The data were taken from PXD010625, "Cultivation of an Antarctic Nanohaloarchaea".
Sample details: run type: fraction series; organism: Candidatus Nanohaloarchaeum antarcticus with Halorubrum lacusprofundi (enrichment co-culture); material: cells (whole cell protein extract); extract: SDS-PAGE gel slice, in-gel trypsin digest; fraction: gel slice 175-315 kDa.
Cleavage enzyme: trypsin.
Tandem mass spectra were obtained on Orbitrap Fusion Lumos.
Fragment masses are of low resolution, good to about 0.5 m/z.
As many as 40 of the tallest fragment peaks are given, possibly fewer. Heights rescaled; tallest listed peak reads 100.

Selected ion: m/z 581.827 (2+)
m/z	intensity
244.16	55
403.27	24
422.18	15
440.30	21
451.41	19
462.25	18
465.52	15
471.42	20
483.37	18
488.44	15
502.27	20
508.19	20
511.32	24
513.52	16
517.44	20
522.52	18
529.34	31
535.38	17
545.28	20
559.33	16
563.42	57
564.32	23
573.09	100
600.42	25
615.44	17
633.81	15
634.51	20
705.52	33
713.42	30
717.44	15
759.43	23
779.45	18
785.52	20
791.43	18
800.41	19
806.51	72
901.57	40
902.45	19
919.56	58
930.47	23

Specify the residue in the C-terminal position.
Lysine (K).

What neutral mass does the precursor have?
1161.639 Da, obtained as 2 × (m/z − 1.00728).

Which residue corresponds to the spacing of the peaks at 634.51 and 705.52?
Peak-to-peak difference 71.01; matches alanine (A), residue mass 71.04.

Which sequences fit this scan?
ENLTAYKVPK [very strong, 99%]

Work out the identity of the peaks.
  244.16 b2 or y2
  440.30 b4-H2O
  471.42 y4
  511.32 b5-H2O
  517.44 y9²⁺
  529.34 b5
  573.09 parent-H2O²⁺
  634.51 y5
  705.52 y6
  806.51 y7
  901.57 b8-H2O
  902.45 b8-H2O isotope
  919.56 y8 or b8

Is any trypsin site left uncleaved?
After K7; 1 in total.